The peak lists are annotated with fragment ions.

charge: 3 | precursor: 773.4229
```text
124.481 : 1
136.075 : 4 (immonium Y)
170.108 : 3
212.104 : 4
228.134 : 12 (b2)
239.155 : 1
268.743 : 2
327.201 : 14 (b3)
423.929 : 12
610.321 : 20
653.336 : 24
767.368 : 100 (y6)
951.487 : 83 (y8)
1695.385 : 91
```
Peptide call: LNVLWTDKNLAVAIDQVYSR [toss-up]
Measured neutral mass: 2317.247 Da

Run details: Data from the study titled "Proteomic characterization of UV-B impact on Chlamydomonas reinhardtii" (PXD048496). The sample was prepared from Chlamydomonas reinhardtii. The sample: material: cells, membrane-enriched pellet; treatment: UV-B; time: 16 h; medium: High Salt Medium. The digest was prepared with trypsin. Instrument for these spectra: Q Exactive HF.